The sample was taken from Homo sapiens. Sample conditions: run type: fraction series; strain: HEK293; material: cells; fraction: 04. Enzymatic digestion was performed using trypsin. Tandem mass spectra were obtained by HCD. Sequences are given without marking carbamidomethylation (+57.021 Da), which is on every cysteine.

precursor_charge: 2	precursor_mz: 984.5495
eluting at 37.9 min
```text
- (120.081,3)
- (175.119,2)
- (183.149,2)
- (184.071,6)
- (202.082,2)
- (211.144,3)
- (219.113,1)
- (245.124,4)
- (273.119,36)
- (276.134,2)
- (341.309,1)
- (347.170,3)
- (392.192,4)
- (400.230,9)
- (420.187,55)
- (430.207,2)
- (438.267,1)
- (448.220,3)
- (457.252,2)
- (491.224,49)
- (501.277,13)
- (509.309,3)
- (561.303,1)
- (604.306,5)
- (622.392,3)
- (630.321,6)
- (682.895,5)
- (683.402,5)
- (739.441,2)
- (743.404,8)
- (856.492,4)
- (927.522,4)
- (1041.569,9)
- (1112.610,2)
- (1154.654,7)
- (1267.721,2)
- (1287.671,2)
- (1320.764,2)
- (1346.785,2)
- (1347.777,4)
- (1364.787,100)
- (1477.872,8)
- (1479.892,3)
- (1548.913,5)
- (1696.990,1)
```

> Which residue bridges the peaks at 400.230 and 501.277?
Difference 101.047, in line with threonine (T) (residue mass 101.048).

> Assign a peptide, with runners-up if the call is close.
(carb)-TGAFALPILNALLETPQR
How sure: 99%

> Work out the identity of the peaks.
175.12 = y1; 400.23 = y3; 501.28 = y4; 630.32 = y5; 743.40 = y6; 856.49 = y7; 1154.65 = y10; 1267.72 = y11; 1364.79 = y12; 682.90 = y12^2; 1477.87 = y13; 739.44 = y13^2; 1548.91 = y14; 202.08 = b2; 273.12 = b3; 420.19 = b4; 491.22 = b5; 604.31 = b6; 927.52 = b9; 1041.57 = b10; 1112.61 = b11; 1346.79 = y12-18; 1347.78 = y12-17; 184.07 = b2-18; 1320.76 = b13-18; 245.12 = a3; 392.19 = a4; 183.15 = LP-28 internal; 211.14 = LP internal; 219.11 = AF internal; 276.13 = GAF internal; 347.17 = GAFA internal; 438.27 = PILN internal; 509.31 = PILNA internal; 622.39 = PILNAL internal; 120.08 = F immonium; 683.40 = y12^2 isotope